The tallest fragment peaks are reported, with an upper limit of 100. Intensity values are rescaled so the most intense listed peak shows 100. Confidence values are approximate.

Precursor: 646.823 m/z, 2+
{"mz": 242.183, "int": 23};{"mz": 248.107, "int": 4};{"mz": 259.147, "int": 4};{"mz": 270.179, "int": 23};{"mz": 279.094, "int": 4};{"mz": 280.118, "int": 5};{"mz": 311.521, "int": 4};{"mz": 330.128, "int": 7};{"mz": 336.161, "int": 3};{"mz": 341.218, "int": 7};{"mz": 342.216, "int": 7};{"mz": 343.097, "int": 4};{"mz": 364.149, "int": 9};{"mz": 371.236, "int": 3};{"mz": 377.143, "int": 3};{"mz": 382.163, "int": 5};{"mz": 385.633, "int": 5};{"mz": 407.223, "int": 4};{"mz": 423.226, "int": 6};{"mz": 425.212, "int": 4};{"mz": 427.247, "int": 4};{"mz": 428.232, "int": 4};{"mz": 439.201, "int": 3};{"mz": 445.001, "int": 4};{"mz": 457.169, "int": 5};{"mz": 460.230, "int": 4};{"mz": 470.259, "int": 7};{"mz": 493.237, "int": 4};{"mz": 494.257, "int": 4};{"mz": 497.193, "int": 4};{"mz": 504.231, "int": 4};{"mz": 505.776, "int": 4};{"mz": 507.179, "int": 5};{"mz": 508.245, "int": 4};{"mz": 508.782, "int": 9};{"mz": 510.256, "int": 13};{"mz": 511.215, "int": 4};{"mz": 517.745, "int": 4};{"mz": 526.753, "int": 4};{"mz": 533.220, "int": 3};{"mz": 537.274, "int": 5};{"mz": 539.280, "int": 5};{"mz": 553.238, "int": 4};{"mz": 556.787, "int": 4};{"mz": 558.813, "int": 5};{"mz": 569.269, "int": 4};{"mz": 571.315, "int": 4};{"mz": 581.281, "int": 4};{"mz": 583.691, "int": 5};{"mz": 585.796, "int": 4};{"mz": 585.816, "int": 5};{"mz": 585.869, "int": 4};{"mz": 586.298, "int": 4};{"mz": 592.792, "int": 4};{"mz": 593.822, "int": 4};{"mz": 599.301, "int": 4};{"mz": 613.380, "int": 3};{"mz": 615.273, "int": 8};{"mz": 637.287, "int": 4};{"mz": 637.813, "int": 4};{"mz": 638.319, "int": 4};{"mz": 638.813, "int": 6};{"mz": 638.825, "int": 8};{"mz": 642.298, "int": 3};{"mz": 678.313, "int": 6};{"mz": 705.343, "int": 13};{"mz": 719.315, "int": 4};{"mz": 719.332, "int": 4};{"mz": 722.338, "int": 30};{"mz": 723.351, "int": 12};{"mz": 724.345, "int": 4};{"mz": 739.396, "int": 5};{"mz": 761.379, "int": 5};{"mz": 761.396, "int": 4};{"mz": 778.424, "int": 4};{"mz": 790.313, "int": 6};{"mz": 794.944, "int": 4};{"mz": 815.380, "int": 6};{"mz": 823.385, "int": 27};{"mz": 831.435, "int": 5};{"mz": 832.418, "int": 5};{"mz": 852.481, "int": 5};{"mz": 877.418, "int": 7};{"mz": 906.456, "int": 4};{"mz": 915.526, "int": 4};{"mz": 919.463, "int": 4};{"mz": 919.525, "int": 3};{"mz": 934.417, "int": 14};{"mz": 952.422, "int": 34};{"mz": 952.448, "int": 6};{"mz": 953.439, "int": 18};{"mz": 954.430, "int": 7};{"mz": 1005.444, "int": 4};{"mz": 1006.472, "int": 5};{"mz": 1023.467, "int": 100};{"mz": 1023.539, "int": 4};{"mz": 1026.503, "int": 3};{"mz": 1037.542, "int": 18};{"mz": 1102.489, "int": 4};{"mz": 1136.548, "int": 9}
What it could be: {"(cam)-VLAETPDSFEK": "85%", "other": "15%"}
Modified residues: carbamidomethylation on the N-terminus | Formula: C57H89N13O21 | Calculated monoisotopic mass: 1291.6296 Da | Bond coverage: 7 of 10 | From protein: Nuclear pore complex protein Nup88 (NUP88, Q99567) | Residues: 521-531
Marked peaks:
242.183	a2
270.179	b2
341.218	b3
364.149	int SFE
423.226	y3
470.259	b4
493.237	y4-NH3
510.256	y4
571.315	b5
637.813	precursor-H2O++
638.319	precursor-NH3++
722.338	y6
823.385	y7
934.417	y8-H2O
952.422	y8
1005.444	y9-H2O
1023.467	y9
1136.548	y10

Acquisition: Source species: Homo sapiens. Sample conditions: strain: FreeStyle 293-F; material: cells; treatment: biotinylated GCGR antagonist; dose: 1 µM; time: 10 min. Proteolytic enzyme: trypsin.